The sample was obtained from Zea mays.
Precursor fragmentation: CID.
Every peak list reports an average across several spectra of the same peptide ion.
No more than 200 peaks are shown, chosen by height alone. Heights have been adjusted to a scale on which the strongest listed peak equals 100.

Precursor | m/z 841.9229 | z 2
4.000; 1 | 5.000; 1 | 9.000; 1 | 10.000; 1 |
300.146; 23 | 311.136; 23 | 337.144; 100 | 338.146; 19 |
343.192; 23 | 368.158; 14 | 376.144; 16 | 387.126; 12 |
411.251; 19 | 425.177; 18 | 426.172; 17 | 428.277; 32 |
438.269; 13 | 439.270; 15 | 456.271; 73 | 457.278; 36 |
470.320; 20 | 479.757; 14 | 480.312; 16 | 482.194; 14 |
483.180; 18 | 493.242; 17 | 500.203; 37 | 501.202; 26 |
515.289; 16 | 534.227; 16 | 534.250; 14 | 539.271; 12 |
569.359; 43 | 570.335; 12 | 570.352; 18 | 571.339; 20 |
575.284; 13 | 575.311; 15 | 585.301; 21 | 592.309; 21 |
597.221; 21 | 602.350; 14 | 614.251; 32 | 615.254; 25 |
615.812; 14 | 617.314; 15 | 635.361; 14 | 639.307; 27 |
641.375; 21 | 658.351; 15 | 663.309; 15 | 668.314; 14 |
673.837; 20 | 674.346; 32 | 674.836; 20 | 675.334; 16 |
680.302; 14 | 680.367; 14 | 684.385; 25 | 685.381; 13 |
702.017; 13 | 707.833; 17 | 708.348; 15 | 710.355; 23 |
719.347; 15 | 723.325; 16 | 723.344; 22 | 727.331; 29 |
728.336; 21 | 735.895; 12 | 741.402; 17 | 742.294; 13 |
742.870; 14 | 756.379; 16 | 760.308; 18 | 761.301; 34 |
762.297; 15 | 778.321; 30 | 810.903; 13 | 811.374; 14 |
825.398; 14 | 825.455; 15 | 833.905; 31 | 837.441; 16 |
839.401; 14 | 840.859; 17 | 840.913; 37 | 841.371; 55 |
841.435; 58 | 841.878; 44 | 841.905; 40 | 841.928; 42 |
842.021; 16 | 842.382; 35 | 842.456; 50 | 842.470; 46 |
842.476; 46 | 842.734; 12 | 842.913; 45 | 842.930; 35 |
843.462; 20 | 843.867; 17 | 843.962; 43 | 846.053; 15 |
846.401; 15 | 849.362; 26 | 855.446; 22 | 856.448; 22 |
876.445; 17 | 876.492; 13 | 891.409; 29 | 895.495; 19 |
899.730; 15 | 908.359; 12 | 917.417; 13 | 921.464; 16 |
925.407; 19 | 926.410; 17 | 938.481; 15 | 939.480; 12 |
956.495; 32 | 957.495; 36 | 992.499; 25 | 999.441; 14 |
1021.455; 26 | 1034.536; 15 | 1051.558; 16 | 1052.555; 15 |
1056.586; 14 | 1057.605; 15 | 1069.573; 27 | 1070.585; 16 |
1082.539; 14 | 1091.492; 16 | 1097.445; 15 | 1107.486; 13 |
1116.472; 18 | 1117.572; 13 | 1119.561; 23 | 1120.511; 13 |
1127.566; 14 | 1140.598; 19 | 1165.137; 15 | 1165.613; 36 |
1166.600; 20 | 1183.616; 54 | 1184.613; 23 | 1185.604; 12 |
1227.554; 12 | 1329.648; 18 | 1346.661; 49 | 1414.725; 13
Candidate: TGALLLDGNTLNYFGN
Posterior probability: 99%
Modified residues: none
Elemental formula: C75H115N19O25
Share of listed intensity explained: 36%
Assignments: 337.144 (y3), 500.203 (y4), 614.251 (y5), 727.331 (y6), 999.441 (y9), 1227.554 (y11), 343.192 (b4), 456.271 (b5), 569.359 (b6), 684.385 (b7), 741.402 (b8), 855.446 (b9), 956.495 (b10), 1069.573 (b11), 1183.616 (b12), 1346.661 (b13), 482.194 (y4-H2O), 483.180 (y4-NH3), 597.221 (y5-NH3), 1097.445 (y10-NH3), 438.269 (b5-H2O), 837.441 (b9-H2O), 938.481 (b10-H2O), 1051.558 (b11-H2O), 1165.613 (b12-H2O), 1166.600 (b12-NH3), 1329.648 (b13-NH3), 428.277 (a5), 841.905 (precursor++), 368.158 (int YFG), 425.177 (int NYF), 338.146 (y3 isotope), 457.278 (b5 isotope), 501.202 (y4 isotope), 615.254 (y5 isotope), 685.381 (b7 isotope), 728.336 (y6 isotope), 856.448 (b9 isotope), 939.480 (b10-H2O isotope), 957.495 (b10 isotope), 1052.555 (b11-H2O isotope), 1070.585 (b11 isotope), 1184.613 (b12 isotope), 1185.604 (b12 2nd isotope)